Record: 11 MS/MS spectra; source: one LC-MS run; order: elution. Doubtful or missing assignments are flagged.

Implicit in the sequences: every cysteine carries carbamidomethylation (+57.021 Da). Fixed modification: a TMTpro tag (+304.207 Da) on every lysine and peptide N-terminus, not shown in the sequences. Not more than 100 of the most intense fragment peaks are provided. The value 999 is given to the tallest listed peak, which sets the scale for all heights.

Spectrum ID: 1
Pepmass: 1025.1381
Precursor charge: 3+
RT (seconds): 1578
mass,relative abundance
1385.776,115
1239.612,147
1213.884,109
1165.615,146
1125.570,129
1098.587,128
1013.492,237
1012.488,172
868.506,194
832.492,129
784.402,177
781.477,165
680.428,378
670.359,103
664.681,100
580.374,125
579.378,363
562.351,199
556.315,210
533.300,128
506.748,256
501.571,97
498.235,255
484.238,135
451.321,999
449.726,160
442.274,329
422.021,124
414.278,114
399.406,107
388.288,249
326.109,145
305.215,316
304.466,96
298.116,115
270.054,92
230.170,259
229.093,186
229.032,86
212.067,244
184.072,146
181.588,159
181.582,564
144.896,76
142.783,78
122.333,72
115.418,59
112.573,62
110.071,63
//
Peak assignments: [(451.321, "y1"), (579.378, "y2"), (680.428, "y3"), (781.477, "y4"), (868.506, "y5"), (442.274, "b1"), (556.315, "b2"), (670.359, "b3"), (784.402, "b4"), (449.726, "b5 2+"), (1012.488, "b6"), (506.748, "b6 2+"), (1125.570, "b7"), (1239.612, "b8"), (562.351, "y2-NH3"), (1165.615, "y8-H3PO4"), (498.235, "b6-NH3 2+"), (414.278, "a1"), (229.093, "int NN"), (110.071, "immonium H"), (305.215, "whole tag")]
Candidates, best first:
#1 HNNNNNINNNDNNS[+79.9663]NNSTTQK - 0.95
#2 HNNNNNINNNDNNSNNS[+79.9663]TTQK - 0.05
These differ only in where the modification sits.
Formula: C105[13C]14H192N39[15N]4O50P; Source protein: Uncharacterized protein (PF3D7_0704300, A0A143ZVW7); Protein's organism: Plasmodium falciparum; Observed mass: 3072.392 Da

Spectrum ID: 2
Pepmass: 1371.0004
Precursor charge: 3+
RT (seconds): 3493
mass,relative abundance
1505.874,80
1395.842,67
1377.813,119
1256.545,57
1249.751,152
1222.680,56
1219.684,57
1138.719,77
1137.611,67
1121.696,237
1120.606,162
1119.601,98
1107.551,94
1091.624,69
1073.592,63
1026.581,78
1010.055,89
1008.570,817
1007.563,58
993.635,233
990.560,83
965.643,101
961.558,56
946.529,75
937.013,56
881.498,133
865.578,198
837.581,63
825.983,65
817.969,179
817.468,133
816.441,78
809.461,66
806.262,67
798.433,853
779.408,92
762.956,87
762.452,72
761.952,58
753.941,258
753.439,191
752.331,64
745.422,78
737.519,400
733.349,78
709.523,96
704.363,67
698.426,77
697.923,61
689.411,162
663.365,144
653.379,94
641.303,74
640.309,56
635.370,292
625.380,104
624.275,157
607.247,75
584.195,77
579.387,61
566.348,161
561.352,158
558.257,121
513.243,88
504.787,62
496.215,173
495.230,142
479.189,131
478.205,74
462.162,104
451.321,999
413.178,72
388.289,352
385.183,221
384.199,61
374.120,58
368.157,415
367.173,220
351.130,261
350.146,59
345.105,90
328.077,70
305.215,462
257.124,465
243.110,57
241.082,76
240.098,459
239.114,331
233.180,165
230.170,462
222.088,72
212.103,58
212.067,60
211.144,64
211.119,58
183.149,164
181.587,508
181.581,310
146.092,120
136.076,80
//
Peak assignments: [(451.321, "y1"), (566.348, "y2"), (733.349, "y3"), (367.173, "y3 2+"), (737.519, "b1"), (865.578, "b2"), (993.635, "b3"), (1121.696, "b4"), (561.352, "b4 2+"), (1249.751, "b5"), (625.380, "b5 2+"), (1377.813, "b6"), (689.411, "b6 2+"), (1505.874, "b7"), (753.439, "b7 2+"), (817.468, "b8 2+"), (881.498, "b9 2+"), (1073.592, "b12 2+"), (1137.611, "b13 2+"), (635.370, "y3-H3PO4"), (798.433, "y4-H3PO4"), (1008.570, "y6-H3PO4"), (504.787, "y6-H3PO4 2+"), (937.013, "b10-NH3 2+"), (709.523, "a1"), (837.581, "a2"), (965.643, "a3"), (345.105, "int NDD"), (374.120, "int DEE"), (385.183, "int QQQ"), (513.243, "int QQQQ"), (136.076, "immonium Y"), (305.215, "whole tag"), (753.941, "b7 2+ iso1"), (817.969, "b8 2+ iso1")]
Candidates, best first:
#1 KQQQQQQQQQQQQNDDEEEPIYS[+79.9663]DK - 0.99
Formula: C150[13C]21H272N43[15N]6O65P; Source protein: AP-1 complex subunit gamma, putative (PF3D7_1455500, Q8IKS3); Protein's organism: Plasmodium falciparum; Observed mass: 4109.979 Da

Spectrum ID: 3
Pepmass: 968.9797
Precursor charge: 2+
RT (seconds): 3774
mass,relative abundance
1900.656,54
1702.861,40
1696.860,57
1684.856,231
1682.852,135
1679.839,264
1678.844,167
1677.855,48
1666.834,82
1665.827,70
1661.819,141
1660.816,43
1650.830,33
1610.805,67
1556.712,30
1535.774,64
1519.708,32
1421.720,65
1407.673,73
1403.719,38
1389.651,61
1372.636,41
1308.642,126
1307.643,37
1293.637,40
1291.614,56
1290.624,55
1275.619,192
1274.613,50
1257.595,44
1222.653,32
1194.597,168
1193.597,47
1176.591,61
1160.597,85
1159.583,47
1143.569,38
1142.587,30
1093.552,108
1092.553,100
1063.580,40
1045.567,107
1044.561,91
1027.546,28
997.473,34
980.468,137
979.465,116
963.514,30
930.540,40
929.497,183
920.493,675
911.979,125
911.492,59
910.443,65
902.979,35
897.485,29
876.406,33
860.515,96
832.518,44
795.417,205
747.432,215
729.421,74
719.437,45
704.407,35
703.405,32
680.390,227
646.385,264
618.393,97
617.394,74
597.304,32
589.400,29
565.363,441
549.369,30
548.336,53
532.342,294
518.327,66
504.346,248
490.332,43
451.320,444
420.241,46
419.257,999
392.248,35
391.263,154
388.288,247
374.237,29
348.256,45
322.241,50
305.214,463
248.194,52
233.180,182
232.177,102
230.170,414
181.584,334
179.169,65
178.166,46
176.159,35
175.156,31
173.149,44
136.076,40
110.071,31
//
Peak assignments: [(451.320, "y1"), (565.363, "y2"), (680.390, "y3"), (795.417, "y4"), (910.443, "y5"), (419.257, "b1"), (532.342, "b2"), (646.385, "b3"), (747.432, "b4"), (860.515, "b5"), (548.336, "y2-NH3"), (979.465, "y6-H3PO4"), (1092.553, "y7-H3PO4"), (1193.597, "y8-H3PO4"), (597.304, "y8-H3PO4 2+"), (1307.643, "y9-H3PO4"), (729.421, "b4-H2O"), (1044.561, "b7-H3PO4"), (1159.583, "b8-H3PO4"), (1274.613, "b9-H3PO4"), (391.263, "a1"), (504.346, "a2"), (618.393, "a3"), (719.437, "a4"), (832.518, "a5"), (305.214, "whole tag"), (980.468, "y6-H3PO4 iso1"), (1045.567, "b7-H3PO4 iso1"), (1093.552, "y7-H3PO4 iso1")]
Candidates, best first:
#1 NINTLS[+79.9663]DDDNK - 0.99
Formula: C65[13C]14H132N17[15N]4O32P; Source protein: Potassium channel K1 (K1, Q8I5E6); Protein's organism: Plasmodium falciparum; Observed mass: 1935.945 Da

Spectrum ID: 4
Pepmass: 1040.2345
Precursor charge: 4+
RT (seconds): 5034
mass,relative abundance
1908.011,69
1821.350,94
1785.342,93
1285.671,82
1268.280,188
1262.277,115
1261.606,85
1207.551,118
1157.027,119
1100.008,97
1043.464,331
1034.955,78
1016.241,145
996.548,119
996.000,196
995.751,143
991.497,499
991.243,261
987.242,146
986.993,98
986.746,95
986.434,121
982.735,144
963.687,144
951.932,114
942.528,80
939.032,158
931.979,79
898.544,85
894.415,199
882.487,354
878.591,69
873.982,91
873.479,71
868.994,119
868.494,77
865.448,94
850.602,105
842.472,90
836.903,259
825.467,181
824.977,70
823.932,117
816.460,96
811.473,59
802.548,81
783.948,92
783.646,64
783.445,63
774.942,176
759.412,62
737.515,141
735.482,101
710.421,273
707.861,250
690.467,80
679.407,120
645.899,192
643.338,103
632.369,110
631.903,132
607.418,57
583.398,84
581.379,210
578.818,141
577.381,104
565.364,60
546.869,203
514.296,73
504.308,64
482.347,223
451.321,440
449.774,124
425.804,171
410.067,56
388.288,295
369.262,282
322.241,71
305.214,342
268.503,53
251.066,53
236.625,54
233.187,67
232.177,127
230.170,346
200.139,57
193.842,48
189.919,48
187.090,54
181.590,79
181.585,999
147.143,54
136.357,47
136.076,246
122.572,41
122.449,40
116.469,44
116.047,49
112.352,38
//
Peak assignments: [(451.321, "y1"), (607.418, "y2"), (735.482, "y3"), (898.544, "y4"), (449.774, "y4 2+"), (514.296, "y5 2+"), (578.818, "y6 2+"), (1285.671, "y7"), (643.338, "y7 2+"), (707.861, "y8 2+"), (836.903, "y10 2+"), (894.415, "y11 2+"), (951.932, "y12 2+"), (737.515, "b1"), (369.262, "b1 2+"), (850.602, "b2"), (425.804, "b2 2+"), (963.687, "b3"), (482.347, "b3 2+"), (546.869, "b4 2+"), (759.412, "b7 2+"), (823.932, "b8 2+"), (986.434, "y13-H3PO4 2+"), (1043.464, "y14-H3PO4 2+"), (1100.008, "y15-H3PO4 2+"), (1157.027, "y16-H3PO4 2+"), (1207.551, "y17-H3PO4 2+"), (581.379, "b5-H3PO4 2+"), (645.899, "b6-H3PO4 2+"), (710.421, "b7-H3PO4 2+"), (774.942, "b8-H3PO4 2+"), (825.467, "b9-H3PO4 2+"), (865.448, "b9-H2O 2+"), (882.487, "b10-H3PO4 2+"), (939.032, "b11-H3PO4 2+"), (136.076, "immonium Y"), (305.214, "whole tag")]
Candidates, best first:
#1 KIIES[+79.9663]EEETNINS[+79.9663]DDEEEEEEYQRK - 0.99
Formula: C150[13C]21H274N36[15N]6O72P2; Source protein: Histone chaperone domain-containing protein (PF3D7_1140200, Q8IHW3); Protein's organism: Plasmodium falciparum; Observed mass: 4156.909 Da

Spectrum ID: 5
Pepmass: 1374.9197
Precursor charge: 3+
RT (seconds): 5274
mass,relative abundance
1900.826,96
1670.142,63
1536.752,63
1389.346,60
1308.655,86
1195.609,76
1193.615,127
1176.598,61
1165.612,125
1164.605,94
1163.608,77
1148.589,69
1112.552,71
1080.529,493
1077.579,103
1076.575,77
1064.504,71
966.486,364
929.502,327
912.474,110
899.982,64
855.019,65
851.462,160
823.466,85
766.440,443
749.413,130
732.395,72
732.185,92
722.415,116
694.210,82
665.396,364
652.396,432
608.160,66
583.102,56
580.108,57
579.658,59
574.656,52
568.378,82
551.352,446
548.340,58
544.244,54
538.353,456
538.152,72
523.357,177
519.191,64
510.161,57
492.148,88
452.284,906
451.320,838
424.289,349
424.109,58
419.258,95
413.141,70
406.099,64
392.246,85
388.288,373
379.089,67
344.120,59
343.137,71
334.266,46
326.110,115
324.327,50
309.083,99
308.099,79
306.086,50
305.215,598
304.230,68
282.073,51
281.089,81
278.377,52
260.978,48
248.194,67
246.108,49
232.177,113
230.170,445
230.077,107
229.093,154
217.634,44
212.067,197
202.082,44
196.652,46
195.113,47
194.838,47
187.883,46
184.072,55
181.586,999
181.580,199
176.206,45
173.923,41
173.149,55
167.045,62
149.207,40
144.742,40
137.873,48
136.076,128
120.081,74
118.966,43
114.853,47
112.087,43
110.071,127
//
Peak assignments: [(451.320, "y1"), (538.353, "y2"), (652.396, "y3"), (766.440, "y4"), (929.502, "y5"), (1076.575, "y6"), (1163.608, "y7"), (452.284, "b1"), (551.352, "b2"), (665.396, "b3"), (722.415, "b4"), (851.462, "b5"), (966.486, "b6"), (1080.529, "b7"), (1193.615, "b8"), (749.413, "y4-NH3"), (912.474, "y5-NH3"), (1176.598, "b8-NH3"), (424.289, "a1"), (523.357, "a2"), (823.466, "a5"), (1165.612, "a8"), (184.072, "int NS-H2O"), (202.082, "int NS"), (229.093, "int NN"), (230.077, "int DN"), (343.137, "int NNN"), (344.120, "int NND"), (120.081, "immonium F"), (136.076, "immonium Y"), (305.215, "whole tag"), (1077.579, "y6 iso1"), (1164.605, "y7 iso1")]
Candidates, best first:
#1 FVNGEDNINNNNNNDNNNDS[+79.9663]DNNSFYNNSK - 0.90
#2 FVNGEDNINNNNNNDNNNDSDNNS[+79.9663]FYNNSK - 0.05
These differ only in where the modification sits.
Formula: C152[13C]14H247N48[15N]4O69P; Source protein: Condensin complex subunit 1, putative (PF3D7_1403100, C6S3H2); Protein's organism: Plasmodium falciparum; Observed mass: 4121.737 Da

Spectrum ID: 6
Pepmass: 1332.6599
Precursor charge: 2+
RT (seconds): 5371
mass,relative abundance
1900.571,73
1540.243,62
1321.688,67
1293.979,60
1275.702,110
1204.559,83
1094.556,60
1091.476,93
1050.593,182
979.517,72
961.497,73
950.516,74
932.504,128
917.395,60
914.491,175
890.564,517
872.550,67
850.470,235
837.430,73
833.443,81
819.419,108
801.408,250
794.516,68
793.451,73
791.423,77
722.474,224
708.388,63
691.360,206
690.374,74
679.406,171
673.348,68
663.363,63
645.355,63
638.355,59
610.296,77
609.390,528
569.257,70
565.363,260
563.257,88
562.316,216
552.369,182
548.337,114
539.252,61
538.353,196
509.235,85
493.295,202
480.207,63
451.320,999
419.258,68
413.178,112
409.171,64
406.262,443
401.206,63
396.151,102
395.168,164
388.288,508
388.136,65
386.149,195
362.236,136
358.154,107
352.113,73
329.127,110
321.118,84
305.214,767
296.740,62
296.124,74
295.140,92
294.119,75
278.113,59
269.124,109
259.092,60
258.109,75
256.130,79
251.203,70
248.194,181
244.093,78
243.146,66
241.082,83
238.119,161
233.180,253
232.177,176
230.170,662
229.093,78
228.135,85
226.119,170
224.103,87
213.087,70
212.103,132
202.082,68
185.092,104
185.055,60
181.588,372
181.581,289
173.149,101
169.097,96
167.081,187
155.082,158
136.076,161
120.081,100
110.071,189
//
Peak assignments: [(451.320, "y1"), (565.363, "y2"), (679.406, "y3"), (793.451, "y4"), (850.470, "y5"), (979.517, "y6"), (406.262, "b1"), (493.295, "b2"), (917.395, "b5"), (548.337, "y2-NH3"), (833.443, "y5-NH3"), (961.497, "y6-H2O"), (562.316, "b3-H3PO4"), (691.360, "b4-H3PO4"), (819.419, "b5-H3PO4"), (932.504, "b6-H3PO4"), (305.214, "whole tag")]
Candidates, best first:
#1 TSS[+79.9663]EQLLNSLNNEGNNNK - 0.90
#2 TSSEQLLNS[+79.9663]LNNEGNNNK - 0.05
These differ only in where the modification sits.
Formula: C94[13C]14H181N28[15N]4O43P; Source protein: MATH and LRR domain-containing protein PFE0570w (PFE0570w, Q8I3Z1); Protein's organism: Plasmodium falciparum; Observed mass: 2663.305 Da

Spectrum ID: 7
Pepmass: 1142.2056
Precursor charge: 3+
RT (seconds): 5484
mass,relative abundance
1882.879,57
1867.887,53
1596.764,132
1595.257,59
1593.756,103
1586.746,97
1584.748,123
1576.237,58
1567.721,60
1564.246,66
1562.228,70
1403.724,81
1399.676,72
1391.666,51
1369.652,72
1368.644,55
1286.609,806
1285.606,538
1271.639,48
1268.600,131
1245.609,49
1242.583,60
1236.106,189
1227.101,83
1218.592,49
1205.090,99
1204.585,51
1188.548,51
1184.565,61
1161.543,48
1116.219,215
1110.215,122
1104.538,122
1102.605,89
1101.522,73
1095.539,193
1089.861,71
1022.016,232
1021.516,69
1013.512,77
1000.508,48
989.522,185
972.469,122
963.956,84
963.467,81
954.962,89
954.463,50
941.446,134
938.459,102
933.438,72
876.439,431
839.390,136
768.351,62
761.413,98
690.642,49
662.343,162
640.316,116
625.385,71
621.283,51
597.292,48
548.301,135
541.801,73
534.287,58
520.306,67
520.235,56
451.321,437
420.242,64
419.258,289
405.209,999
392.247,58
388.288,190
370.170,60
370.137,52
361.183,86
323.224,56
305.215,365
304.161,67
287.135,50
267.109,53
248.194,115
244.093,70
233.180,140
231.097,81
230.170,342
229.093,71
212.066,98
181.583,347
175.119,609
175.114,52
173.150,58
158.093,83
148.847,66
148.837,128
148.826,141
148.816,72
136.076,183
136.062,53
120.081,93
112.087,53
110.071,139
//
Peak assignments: [(175.119, "y1"), (304.161, "y2"), (405.209, "y3"), (520.235, "y4"), (621.283, "y5"), (768.351, "y6"), (839.390, "y7"), (938.459, "y8"), (1101.522, "y9"), (1188.548, "y10"), (1285.606, "y11"), (419.258, "b1"), (548.301, "b2"), (662.343, "b3"), (761.413, "b4"), (876.439, "b5"), (989.522, "b6"), (1102.605, "b7"), (158.093, "y1-NH3"), (287.135, "y2-NH3"), (1368.644, "y12-H3PO4"), (1021.516, "b16-H3PO4 2+"), (520.306, "a2"), (112.087, "immonium R-NH3"), (120.081, "immonium F"), (136.076, "immonium Y"), (305.215, "whole tag"), (1286.609, "y11 iso1"), (1369.652, "y12-H3PO4 iso1")]
Candidates, best first:
#1 NENVDIIANDQGNRTT[+79.9663]PSYVAFTDTER - 0.90
#2 NENVDIIANDQGNRT[+79.9663]TPSYVAFTDTER - 0.05
These differ only in where the modification sits.
Formula: C135[13C]7H224N39[15N]2O55P; Source protein: Heat shock 70 kDa protein (P11144); Protein's organism: Plasmodium falciparum; Observed mass: 3423.595 Da

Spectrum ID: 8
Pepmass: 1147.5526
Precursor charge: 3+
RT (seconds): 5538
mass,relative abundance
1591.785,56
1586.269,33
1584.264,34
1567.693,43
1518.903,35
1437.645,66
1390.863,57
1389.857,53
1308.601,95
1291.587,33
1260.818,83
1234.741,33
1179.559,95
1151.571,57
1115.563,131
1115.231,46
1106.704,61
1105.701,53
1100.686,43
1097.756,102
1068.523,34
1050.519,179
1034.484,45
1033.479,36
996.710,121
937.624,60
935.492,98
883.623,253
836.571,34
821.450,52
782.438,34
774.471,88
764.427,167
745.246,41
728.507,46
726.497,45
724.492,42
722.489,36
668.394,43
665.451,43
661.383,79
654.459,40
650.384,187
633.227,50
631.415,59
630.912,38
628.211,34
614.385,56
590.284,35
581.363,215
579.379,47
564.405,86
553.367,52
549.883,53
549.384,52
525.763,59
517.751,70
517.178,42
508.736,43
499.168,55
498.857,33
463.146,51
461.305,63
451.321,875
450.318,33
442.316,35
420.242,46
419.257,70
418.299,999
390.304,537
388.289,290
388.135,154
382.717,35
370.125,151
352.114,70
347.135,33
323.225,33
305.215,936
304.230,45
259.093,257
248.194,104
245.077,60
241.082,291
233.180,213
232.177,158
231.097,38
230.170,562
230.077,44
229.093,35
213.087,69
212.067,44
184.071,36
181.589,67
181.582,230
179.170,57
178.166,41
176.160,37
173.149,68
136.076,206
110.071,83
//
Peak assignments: [(451.321, "y1"), (883.623, "y2"), (442.316, "y2 2+"), (996.710, "y3"), (498.857, "y3 2+"), (1097.756, "y4"), (549.384, "y4 2+"), (1260.818, "y5"), (630.912, "y5 2+"), (1389.857, "y6"), (1518.903, "y7"), (418.299, "b1"), (581.363, "b2"), (1033.479, "b6"), (650.384, "b3-H3PO4"), (764.427, "b4-H3PO4"), (821.450, "b5-H3PO4"), (935.492, "b6-H3PO4"), (1050.519, "b7-H3PO4"), (1179.559, "b8-H3PO4"), (1308.601, "b9-H3PO4"), (1437.645, "b10-H3PO4"), (390.304, "a1"), (553.367, "a2"), (230.077, "int ND"), (231.097, "int EE-CO"), (241.082, "int EE-H2O"), (245.077, "int DE"), (259.093, "int EE"), (370.125, "int EEE-H2O"), (388.135, "int EEE"), (517.178, "int EEEE"), (136.076, "immonium Y"), (305.215, "whole tag"), (549.883, "y4 2+ iso1"), (1034.484, "b6 iso1"), (1390.863, "y6 iso1")]
Candidates, best first:
#1 IYS[+79.9663]NGNDEEEEEEEEYTLKK - 0.99
Formula: C127[13C]21H230N27[15N]6O57P; Source protein: Phosphatidylinositol 4-kinase, putative (PF3D7_0419900, B9ZSJ6); Protein's organism: Plasmodium falciparum; Observed mass: 3439.636 Da

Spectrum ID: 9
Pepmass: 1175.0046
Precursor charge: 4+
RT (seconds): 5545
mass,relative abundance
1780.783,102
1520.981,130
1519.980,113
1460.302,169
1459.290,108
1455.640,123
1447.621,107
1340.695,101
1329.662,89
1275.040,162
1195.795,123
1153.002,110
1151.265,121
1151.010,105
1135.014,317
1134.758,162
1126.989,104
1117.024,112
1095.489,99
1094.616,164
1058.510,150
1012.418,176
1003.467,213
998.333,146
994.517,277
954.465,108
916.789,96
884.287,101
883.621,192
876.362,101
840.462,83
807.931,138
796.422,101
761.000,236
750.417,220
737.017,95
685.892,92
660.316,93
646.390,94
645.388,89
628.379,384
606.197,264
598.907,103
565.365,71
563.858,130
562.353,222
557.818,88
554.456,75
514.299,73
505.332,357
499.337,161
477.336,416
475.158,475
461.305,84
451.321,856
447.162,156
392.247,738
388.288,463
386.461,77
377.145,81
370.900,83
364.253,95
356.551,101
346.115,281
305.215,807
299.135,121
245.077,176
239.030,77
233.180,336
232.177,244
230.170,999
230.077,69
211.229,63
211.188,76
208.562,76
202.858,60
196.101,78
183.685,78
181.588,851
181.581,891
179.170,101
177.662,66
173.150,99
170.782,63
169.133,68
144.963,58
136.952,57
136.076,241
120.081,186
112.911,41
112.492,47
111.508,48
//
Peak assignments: [(451.321, "y1"), (883.621, "y2"), (499.337, "y3 2+"), (563.858, "y4 2+"), (628.379, "y5 2+"), (685.892, "y6 2+"), (750.417, "y7 2+"), (807.931, "y8 2+"), (392.247, "b1"), (505.332, "b2"), (562.353, "b3"), (796.422, "b5"), (1058.510, "b7"), (645.388, "b4-CH4SO"), (994.517, "b7-CH4SO"), (1126.989, "b17-H3PO4 2+"), (364.253, "a1"), (477.336, "a2"), (377.145, "int FDN"), (120.081, "immonium F"), (136.076, "immonium Y"), (305.215, "whole tag")]
Candidates, best first:
#1 SIGM[+15.9949]SFDNFYEGREDS[+79.9663]DDEDEEDDEDEENKK - 0.85
Formula: C173[13C]21H290N41[15N]6O83PS; Source protein: Uncharacterized protein (PF3D7_0105600, Q8I285); Protein's organism: Plasmodium falciparum; Observed mass: 4695.989 Da

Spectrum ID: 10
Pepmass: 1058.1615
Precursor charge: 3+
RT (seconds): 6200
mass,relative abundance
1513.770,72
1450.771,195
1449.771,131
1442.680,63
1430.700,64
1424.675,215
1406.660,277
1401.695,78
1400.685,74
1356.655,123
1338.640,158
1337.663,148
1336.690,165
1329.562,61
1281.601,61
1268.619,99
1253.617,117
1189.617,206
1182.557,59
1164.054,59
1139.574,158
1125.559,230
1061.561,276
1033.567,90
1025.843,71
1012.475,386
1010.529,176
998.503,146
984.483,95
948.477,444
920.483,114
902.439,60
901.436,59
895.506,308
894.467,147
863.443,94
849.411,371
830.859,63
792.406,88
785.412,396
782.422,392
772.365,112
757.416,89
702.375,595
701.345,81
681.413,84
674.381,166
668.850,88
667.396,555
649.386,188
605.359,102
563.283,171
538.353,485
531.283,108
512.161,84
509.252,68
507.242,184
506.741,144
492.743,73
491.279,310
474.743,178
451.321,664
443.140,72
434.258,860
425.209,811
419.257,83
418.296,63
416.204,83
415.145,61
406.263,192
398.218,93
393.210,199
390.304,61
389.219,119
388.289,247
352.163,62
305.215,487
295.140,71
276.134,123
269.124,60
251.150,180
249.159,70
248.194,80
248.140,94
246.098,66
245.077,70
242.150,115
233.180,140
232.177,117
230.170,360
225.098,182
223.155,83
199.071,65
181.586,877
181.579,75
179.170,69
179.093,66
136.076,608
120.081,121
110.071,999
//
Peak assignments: [(451.321, "y1"), (538.353, "y2"), (667.396, "y3"), (782.422, "y4"), (895.506, "y5"), (1010.529, "y6"), (1139.574, "y7"), (1268.619, "y8"), (434.258, "b1"), (491.279, "b2"), (702.375, "b4"), (849.411, "b5"), (1012.475, "b6"), (1125.559, "b7"), (1253.617, "b8"), (1400.685, "b9"), (1513.770, "b10"), (649.386, "y3-H2O"), (1424.675, "y10-H3PO4"), (785.412, "b5-CH4SO"), (948.477, "b6-CH4SO"), (1061.561, "b7-CH4SO"), (1189.617, "b8-CH4SO"), (1336.690, "b9-CH4SO"), (1449.771, "b10-CH4SO"), (406.263, "a1"), (674.381, "a4"), (984.483, "a6"), (223.155, "int LH-CO"), (225.098, "int HS"), (242.150, "int IQ"), (245.077, "int ED"), (248.140, "int QF-CO"), (251.150, "int LH"), (269.124, "int GPN"), (276.134, "int QF"), (389.219, "int IQF"), (398.218, "int FLH"), (110.071, "immonium H"), (120.081, "immonium F"), (136.076, "immonium Y"), (305.215, "whole tag"), (1401.695, "b9 iso1"), (1450.771, "b10-CH4SO iso1")]
Candidates, best first:
#1 EGPNM[+15.9949]YIQFLHSS[+79.9663]EEDIDESK - 0.75
#2 EGPNM[+15.9949]YIQFLHS[+79.9663]SEEDIDESK - 0.25
These differ only in where the modification sits.
Source protein: DNA-directed RNA polymerase subunit (PF3D7_0318200, O77375); Protein's organism: Plasmodium falciparum; Observed mass: 3171.463 Da

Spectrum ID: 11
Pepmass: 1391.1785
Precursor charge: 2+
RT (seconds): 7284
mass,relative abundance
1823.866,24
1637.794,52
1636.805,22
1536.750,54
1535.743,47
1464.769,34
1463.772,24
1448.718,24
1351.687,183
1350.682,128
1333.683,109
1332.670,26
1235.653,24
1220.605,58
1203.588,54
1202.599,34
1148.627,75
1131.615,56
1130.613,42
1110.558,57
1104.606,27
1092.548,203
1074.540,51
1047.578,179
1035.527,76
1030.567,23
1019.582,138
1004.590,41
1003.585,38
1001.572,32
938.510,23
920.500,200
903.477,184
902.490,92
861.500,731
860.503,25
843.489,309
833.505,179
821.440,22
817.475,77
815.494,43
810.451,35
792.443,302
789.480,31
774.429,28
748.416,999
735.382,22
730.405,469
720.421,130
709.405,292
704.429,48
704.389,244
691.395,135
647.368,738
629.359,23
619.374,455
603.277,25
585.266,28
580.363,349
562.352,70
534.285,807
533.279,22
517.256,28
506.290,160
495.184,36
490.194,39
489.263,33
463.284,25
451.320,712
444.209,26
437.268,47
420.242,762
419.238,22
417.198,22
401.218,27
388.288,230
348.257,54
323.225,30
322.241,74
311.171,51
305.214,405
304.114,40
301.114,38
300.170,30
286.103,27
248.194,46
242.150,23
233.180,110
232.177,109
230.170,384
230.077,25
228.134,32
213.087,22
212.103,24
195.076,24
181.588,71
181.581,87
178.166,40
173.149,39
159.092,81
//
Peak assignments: [(451.320, "y1"), (580.363, "y2"), (709.405, "y3"), (420.242, "b1"), (534.285, "b2"), (647.368, "b3"), (748.416, "b4"), (861.500, "b5"), (1047.578, "b6"), (1148.627, "b7"), (1235.653, "b8"), (1350.682, "b9"), (1463.772, "b10"), (562.352, "y2-H2O"), (691.395, "y3-H2O"), (792.443, "y4-H3PO4"), (920.500, "y5-H3PO4"), (1035.527, "y6-H3PO4"), (1092.548, "y7-H3PO4"), (1220.605, "y8-H3PO4"), (1448.718, "y10-H3PO4"), (1535.743, "y11-H3PO4"), (1636.805, "y12-H3PO4"), (517.256, "b2-NH3"), (629.359, "b3-H2O"), (730.405, "b4-H2O"), (843.489, "b5-H2O"), (1130.613, "b7-H2O"), (1332.670, "b9-H2O"), (506.290, "a2"), (619.374, "a3"), (720.421, "a4"), (833.505, "a5"), (1019.582, "a6"), (228.134, "int NL"), (242.150, "int LQ"), (286.103, "int TSD-H2O"), (300.170, "int LW"), (301.114, "int QGD"), (304.114, "int TSD"), (401.218, "int TLW"), (417.198, "int TSDL"), (444.209, "int SDLQ"), (490.194, "int WTSD"), (159.092, "immonium W"), (305.214, "whole tag"), (1131.615, "b7-H2O iso1"), (1351.687, "b9 iso1"), (1464.769, "b10 iso1"), (1536.750, "y11-H3PO4 iso1")]
Candidates, best first:
#1 DNLTLWTSDLQGDQT[+79.9663]EEK - 0.99
Formula: C104[13C]14H188N25[15N]4O45P; Source protein: 14-3-3 protein I (14-3-3I, C0H4V6); Protein's organism: Plasmodium falciparum; Observed mass: 2780.342 Da

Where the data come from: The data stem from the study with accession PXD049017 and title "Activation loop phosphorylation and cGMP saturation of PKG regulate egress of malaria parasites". The specimen is from Plasmodium falciparum 3D7. Conditions of this sample: strain: 3D7; material: schizonts; treatment: compound 2 for 2 h then washout for 15 min; extract: phosphopeptides (SMOAC TiO2 and Fe-NTA), high pH reversed-phase fraction; tmt mix: PKG-GFP control, pkg T695A and pkg T695E lines (rapamycin treated), 3 biological x 2 technical replicates; fraction: 4. The protein sample was treated with trypsin for digestion. The instrument was Orbitrap Eclipse, and the fragmentation method was HCD.